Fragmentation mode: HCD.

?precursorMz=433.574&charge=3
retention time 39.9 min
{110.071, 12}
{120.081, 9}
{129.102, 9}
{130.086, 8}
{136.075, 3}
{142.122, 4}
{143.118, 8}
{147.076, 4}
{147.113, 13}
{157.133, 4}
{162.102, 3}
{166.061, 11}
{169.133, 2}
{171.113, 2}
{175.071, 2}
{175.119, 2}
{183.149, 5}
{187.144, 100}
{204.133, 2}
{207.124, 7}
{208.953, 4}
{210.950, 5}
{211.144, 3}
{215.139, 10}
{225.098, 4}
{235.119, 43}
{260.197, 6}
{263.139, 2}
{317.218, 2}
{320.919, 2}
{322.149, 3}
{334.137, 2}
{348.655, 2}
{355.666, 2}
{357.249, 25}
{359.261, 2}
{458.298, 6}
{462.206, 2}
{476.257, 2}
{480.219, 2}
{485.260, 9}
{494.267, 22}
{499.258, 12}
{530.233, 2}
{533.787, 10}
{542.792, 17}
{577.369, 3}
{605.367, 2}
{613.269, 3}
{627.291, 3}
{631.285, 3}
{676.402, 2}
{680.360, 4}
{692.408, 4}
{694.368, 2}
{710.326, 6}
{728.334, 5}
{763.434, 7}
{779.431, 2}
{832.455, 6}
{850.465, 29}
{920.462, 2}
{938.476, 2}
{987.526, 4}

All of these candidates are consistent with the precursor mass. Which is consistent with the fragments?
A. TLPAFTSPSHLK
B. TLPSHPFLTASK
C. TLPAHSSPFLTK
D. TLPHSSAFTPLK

D. Totals of matched b and y ions: 6 for A, 6 for B, 9 for C and 12 for D.

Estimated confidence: near certain, 99%
Fragment assignments: y1 at 147.113, y2 at 260.197, y3 at 357.249, y4 at 458.298, y5 at 605.367, y6 at 676.402, y7 at 763.434, y8 at 850.465, y9 at 987.526, y9²⁺ at 494.267, y10²⁺ at 542.792, b2 at 215.139, y1-H2O at 129.102, y1-NH3 at 130.086, y8-H2O at 832.455, y9-H2O²⁺ at 485.260, y10-H2O²⁺ at 533.787, a2 at 187.144, SS-CO internal at 147.076, SS internal at 175.071, LP-CO internal at 183.149, PH-CO internal at 207.124, LP internal at 211.144, HS internal at 225.098, PH internal at 235.119, PHS internal at 322.149, PHSSA internal at 480.219, PHSSAF internal at 627.291, immonium H at 110.071, immonium F at 120.081